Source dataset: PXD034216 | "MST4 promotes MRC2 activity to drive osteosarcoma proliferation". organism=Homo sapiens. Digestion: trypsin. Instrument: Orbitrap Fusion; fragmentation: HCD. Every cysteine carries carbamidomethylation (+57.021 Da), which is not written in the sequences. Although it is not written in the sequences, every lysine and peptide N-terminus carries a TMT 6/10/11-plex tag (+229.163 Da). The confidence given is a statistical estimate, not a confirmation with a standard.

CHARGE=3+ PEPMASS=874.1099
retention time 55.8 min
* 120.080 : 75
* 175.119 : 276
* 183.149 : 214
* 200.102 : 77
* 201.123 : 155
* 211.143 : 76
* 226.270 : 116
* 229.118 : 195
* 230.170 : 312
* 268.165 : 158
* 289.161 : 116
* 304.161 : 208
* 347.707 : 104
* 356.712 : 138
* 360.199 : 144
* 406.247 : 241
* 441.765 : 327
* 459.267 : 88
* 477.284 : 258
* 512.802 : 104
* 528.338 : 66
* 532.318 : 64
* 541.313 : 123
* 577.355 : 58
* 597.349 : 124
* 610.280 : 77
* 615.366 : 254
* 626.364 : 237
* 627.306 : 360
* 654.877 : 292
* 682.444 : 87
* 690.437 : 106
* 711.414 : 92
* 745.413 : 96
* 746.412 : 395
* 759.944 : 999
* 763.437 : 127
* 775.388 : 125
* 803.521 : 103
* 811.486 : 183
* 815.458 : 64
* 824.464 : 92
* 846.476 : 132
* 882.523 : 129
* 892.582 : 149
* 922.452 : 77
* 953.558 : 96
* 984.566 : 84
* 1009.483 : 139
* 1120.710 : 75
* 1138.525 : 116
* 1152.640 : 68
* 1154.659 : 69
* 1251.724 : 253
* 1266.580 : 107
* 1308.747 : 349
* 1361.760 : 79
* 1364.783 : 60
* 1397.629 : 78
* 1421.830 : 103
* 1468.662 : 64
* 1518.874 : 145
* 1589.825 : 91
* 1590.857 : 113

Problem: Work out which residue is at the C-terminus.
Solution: It is arginine (R).

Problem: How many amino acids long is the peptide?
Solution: Length: 25 residues.

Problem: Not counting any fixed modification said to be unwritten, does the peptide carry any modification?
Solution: No, nothing to report.

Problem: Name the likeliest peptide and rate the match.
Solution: GALGSPVAAAGAAMQESFGCVVANR
P(correct): 99%

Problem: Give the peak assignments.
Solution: 120.08 is immonium F, 175.12 is y_1, 200.10 is AAG internal, 230.17 is cleaved tag, 268.17 is PVA internal, 289.16 is y_2, 360.20 is y_3, 459.27 is y_4, 528.34 is b_4, 541.31 is y_5-NH3, 597.35 is b_5-H2O, 615.37 is b_5, 775.39 is y_7, 811.49 is b_7, 882.52 is b_8, 922.45 is y_8, 953.56 is b_9, 1009.48 is y_9, 1138.53 is y_10, 1266.58 is y_11, 1397.63 is y_12, 1468.66 is y_13

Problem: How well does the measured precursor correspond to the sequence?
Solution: Theoretical m/z = 874.1106, thus error = -0.8 ppm.